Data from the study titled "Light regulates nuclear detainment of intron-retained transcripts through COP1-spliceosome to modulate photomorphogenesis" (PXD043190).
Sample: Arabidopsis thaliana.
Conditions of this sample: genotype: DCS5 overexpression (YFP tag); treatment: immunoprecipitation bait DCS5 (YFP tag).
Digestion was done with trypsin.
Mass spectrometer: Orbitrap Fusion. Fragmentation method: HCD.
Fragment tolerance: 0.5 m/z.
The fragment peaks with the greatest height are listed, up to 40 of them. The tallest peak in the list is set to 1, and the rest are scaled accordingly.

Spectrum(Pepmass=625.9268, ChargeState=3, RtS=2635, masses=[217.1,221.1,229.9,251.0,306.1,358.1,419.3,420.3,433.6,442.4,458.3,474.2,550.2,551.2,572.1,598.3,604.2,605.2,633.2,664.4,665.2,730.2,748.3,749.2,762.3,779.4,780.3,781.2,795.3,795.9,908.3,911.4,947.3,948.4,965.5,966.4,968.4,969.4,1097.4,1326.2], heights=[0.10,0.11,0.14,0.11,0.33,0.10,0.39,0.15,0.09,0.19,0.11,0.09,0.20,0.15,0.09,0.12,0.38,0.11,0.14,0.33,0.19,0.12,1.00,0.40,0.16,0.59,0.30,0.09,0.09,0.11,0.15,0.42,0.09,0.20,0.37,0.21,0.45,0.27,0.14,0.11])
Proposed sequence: SMREEDYGEDNMLMR
Match probability: 0.99
Mods: none; Explained intensity: 72%; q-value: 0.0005; Termini: one end was not made by the enzyme; Order taken from the database: S1-E5, M14-R15
Peaks accounted for: 306.1 -> y2 | 358.1 -> b3-NH3 | 419.3 -> y3 | 420.3 -> y3 13C | 474.2 -> y8-H2O++ | 550.2 -> y4 | 633.2 -> b5 | 664.4 -> y5 | 748.3 -> b6 | 749.2 -> b6 13C | 762.3 -> y6-NH3 | 779.4 -> y6 | 780.3 -> y6 13C | 908.3 -> y7 | 911.4 -> b7 | 948.4 -> y8-NH3 | 965.5 -> y8 | 966.4 -> y8 13C | 968.4 -> b8 | 969.4 -> b8 13C | 1097.4 -> b9